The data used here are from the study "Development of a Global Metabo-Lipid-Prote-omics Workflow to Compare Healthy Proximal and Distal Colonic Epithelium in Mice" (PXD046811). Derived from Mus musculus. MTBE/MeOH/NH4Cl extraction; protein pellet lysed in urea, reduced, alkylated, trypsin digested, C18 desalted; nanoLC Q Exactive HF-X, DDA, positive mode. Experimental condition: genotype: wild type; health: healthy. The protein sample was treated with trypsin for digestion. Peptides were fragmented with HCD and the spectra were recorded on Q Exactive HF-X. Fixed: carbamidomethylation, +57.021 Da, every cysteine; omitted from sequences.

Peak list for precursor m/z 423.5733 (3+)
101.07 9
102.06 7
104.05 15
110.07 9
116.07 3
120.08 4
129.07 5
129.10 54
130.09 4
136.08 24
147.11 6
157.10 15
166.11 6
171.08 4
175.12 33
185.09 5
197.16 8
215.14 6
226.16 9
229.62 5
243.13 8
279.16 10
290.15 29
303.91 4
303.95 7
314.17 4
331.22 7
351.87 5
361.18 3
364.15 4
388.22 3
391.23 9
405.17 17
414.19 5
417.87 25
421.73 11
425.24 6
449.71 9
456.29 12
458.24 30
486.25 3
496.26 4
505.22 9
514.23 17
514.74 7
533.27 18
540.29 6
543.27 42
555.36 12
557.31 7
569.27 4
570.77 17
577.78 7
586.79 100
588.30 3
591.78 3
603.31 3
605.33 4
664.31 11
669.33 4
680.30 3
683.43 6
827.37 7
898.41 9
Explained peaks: 175.12 [y1], 458.24 [y4], 555.36 [b5], 456.29 [b4], 101.07 [Imm-Q], 102.06 [Imm-E], 683.43 [b6], 229.62 [y4^2], 569.27 [y5-NH3], 361.18 [y3]
Interpretation: SRVIVQQPGER, good
Mods: none
Molecular formula: C53H93N19O17
Theoretical neutral mass: 1267.6997 Da
Precursor error: -1.3 ppm
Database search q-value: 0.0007
Protein: Unconventional myosin-Id (Myo1d, Q5SYD0)
Position in protein: 189-199
Precursor neutral mass: 1267.698 Da